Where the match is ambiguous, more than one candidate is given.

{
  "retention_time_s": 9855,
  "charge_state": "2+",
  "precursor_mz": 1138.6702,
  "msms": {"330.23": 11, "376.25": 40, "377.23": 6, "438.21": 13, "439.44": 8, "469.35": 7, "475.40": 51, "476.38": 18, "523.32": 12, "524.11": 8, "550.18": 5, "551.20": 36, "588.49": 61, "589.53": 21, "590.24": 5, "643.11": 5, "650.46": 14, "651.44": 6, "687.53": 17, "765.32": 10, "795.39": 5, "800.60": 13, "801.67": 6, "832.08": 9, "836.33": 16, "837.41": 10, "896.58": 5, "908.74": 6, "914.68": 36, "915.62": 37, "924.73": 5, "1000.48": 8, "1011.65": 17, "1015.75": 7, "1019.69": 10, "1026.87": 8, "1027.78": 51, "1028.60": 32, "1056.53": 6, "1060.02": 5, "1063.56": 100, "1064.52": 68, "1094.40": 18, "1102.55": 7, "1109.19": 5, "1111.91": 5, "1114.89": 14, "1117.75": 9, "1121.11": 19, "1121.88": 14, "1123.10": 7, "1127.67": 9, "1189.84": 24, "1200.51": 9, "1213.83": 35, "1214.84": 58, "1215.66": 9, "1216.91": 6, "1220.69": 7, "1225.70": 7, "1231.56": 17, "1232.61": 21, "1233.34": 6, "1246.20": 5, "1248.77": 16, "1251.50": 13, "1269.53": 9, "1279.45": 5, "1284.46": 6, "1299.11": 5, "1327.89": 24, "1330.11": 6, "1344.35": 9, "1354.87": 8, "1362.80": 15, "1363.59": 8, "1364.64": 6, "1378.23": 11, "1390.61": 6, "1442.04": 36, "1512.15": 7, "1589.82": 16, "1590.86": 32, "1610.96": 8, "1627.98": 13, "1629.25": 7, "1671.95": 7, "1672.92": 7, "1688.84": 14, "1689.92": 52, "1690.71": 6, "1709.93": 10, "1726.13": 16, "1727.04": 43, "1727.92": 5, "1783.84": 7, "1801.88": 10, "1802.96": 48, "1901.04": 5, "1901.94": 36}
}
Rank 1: (tmt)-GC(triox)IVDANLSVLNLVIVK(tmt)
Assignment confidence: 85%
Competing matches: other [15%]
Mods: a TMT 6/10/11-plex tag on the N-terminus, trioxidation on C2 and a TMT 6/10/11-plex tag on K17
Elemental formula: C95[13C]8H180N22[15N]2O30S
Monoisotopic mass: 2275.3227 Da
Backbone bonds with an ion: 13 of 16
From protein: Small ribosomal subunit protein eS6 (RPS6, P62753)
Protein positions: 99-115
Organism: Homo sapiens
Neutral mass: 2275.326 Da
Peak assignments: 376.25 is y(1), 377.23 is y(1) 13C, 438.21 is b(2), 475.40 is y(2), 476.38 is y(2) 13C, 523.32 is a(3), 551.20 is b(3), 588.49 is y(3), 589.53 is y(3) 13C, 650.46 is b(4), 651.44 is b(4) 13C, 687.53 is y(4), 765.32 is b(5), 800.60 is y(5), 801.67 is y(5) 13C, 836.33 is b(6), 837.41 is b(6) 13C, 896.58 is y(6)-H2O, 914.68 is y(6), 1027.78 is y(7), 1028.60 is y(7) 13C, 1063.56 is b(8), 1064.52 is b(8) 13C, 1213.83 is y(9), 1231.56 is b(10)-H2O, 1232.61 is b(10)-NH3, 1362.80 is b(11), 1512.15 is y(12), 1589.82 is b(13), 1671.95 is b(14)-NH3, 1672.92 is b(14)-NH3 13C, 1688.84 is b(14), 1726.13 is y(14), 1901.04 is b(16)

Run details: The sample derives from Homo sapiens. Sample conditions: fraction: 5. For digestion, trypsin was used. Peptides were fragmented with CID and the spectra were recorded on Orbitrap Fusion Lumos. Fragment m/z values are accurate only to about 0.5.